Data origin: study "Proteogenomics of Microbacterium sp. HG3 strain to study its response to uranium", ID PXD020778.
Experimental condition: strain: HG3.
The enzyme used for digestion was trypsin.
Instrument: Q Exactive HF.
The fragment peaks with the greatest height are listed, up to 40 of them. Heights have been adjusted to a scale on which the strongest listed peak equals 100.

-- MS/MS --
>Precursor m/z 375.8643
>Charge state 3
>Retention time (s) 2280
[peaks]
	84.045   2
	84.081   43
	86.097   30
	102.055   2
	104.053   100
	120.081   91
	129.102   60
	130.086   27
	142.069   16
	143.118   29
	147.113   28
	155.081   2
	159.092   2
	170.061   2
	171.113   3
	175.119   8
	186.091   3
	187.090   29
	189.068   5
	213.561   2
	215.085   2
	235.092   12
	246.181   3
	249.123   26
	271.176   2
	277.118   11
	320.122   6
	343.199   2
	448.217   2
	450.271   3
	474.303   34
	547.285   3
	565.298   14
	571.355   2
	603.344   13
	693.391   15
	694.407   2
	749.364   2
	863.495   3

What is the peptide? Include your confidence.
MMGIKDGFVK
ID confidence: 99%

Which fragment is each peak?
* 147.113 = y1
* 246.181 = y2
* 450.271 = y4
* 565.298 = y5
* 693.391 = y6
* 863.495 = y8
* 129.102 = y1-H2O
* 130.086 = y1-NH3
* 547.285 = y5-H2O
* 235.092 = a2
* 143.118 = internal GI-CO
* 171.113 = internal GI
* 189.068 = internal MG
* 320.122 = internal DGF
* 448.217 = internal KDGF
* 84.081 = immonium K-NH3
* 86.097 = immonium L/I
* 104.053 = immonium M
* 120.081 = immonium F

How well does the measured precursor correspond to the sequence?
A theoretical m/z of 375.8647 puts the error at -1.0 ppm.

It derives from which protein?
NAD(P)H-quinone dehydrogenase (F6W70_15255, A0AAD3ZYS6, Microbacterium maritypicum), residues 406 to 415; it is shared, with other genes numbering 2.

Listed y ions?
y1, y2, y4, y5, y6 and y8.